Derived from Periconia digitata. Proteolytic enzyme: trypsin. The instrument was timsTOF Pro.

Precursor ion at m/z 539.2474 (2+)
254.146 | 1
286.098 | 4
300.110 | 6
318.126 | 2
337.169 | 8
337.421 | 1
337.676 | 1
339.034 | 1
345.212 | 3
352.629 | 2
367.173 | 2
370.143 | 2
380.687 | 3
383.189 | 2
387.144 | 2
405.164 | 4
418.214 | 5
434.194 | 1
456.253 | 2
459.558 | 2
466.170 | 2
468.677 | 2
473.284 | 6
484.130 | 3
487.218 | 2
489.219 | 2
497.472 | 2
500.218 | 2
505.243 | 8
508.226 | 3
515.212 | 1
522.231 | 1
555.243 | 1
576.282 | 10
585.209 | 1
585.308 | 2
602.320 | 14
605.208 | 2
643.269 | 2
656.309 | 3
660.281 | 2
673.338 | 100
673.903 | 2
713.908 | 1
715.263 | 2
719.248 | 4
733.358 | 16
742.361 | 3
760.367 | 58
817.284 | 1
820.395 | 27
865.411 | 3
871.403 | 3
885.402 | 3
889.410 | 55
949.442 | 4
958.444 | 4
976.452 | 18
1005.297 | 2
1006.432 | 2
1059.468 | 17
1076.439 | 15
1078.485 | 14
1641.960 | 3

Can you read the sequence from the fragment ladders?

Taking the precursor at m/z 539.2474 with its charge of 2+, we get a neutral mass of 1076.480 Da.

y ladder from the C-terminus, baseline water + proton = 19.018:
y 418.214: +399.196 = a stretch of undetermined residues
y 505.243: +87.029 = S
y 576.282: +71.039 = A
y 673.338: +97.056 = P
y 760.367: +87.029 = S
y 889.410: +129.043 = E
y 976.452: +87.042 = S
Between the last y ion and the whole peptide (MH+): 101.04 = T

b ladder as read from the N-terminus, with a proton (1.007) as the base:
b 318.126: +317.119 = a gap (could be M + W, in either order)
b 405.164: +87.038 = S
b 660.281: +255.117 = a stretch of undetermined residues
Beyond the last b ion, up to the whole peptide (MH+, less water): 399.20 = a stretch of undetermined residues

These singly charged ions give only part of the sequence: TSESPAS[gap 399.196].

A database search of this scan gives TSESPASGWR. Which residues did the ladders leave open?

- GWR: calculated 399.202, observed 399.196
Whole peptide: calculated 1076.489 Da, measured 1076.480.

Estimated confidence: almost certain
Peak labels: b3 = 318.126, y6^2 = 337.169, y7^2 = 380.687, b4-H2O = 387.144, b4 = 405.164, y3 = 418.214, y4 = 505.243, b6-H2O = 555.243, y5 = 576.282, y6-NH3 = 656.309, b7 = 660.281, y6 = 673.338, y7-H2O = 742.361, y7 = 760.367, y8-H2O = 871.403, y8 = 889.410, y9-H2O = 958.444, y9 = 976.452